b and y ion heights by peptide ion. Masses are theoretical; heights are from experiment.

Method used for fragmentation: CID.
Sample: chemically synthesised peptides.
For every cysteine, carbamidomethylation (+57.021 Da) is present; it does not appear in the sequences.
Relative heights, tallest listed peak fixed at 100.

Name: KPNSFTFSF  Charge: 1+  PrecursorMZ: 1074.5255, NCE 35
340.198=2 = b3+,
400.187=4 = y3+,
427.230=3 = b4+,
501.234=4 = y4+,
574.298=29 = b5+,
648.303=5 = y5+,
675.346=32 = b6+,
735.335=8 = y6+,
822.414=100 = b7+,
849.378=10 = y7+,
909.446=78 = b8+,
946.430=37 = y8+

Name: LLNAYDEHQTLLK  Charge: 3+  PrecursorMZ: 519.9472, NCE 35
227.175=5 = b2+,
434.748=3 = y7++,
573.793=6 = y9++,
609.312=5 = y10++,
666.333=100 = y11++,
722.875=9 = y12++

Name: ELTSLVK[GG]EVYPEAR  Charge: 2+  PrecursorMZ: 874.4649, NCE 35
246.156=4 = y2+,
375.199=2 = y3+,
472.251=100 = y4+,
507.777=8 = b8++,
544.298=4 = b5+,
553.285=2 = y8++,
602.820=3 = y9++,
635.315=87 = y5+,
643.366=8 = b6+,
659.362=2 = y10++,
702.878=4 = y11++,
734.383=23 = y6+,
753.402=10 = y12++,
809.944=2 = y13++,
863.426=23 = y7+,
885.504=4 = b7+,
1014.547=5 = b8+,
1105.564=37 = y8+,
1113.615=27 = b9+,
1204.632=21 = y9+,
1276.678=43 = b10+,
1317.716=3 = y10+,
1404.748=2 = y11+,
1502.774=2 = b12+,
1573.811=3 = b13+

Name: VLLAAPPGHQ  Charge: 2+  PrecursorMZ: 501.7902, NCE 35
147.076=5 = y1+,
213.160=11 = b2+,
268.135=2 = y5++,
284.135=2 = y2+,
303.653=2 = y6++,
326.244=9 = b3+,
339.172=2 = y7++,
341.157=1 = y3+,
395.714=20 = y8++,
397.281=15 = b4+,
428.756=10 = b9++,
438.210=5 = y4+,
452.256=7 = y9++,
468.318=63 = b5+,
535.262=100 = y5+,
565.371=2 = b6+,
606.299=26 = y6+,
662.424=1 = b7+,
677.337=22 = y7+,
790.421=18 = y8+,
856.504=24 = b9+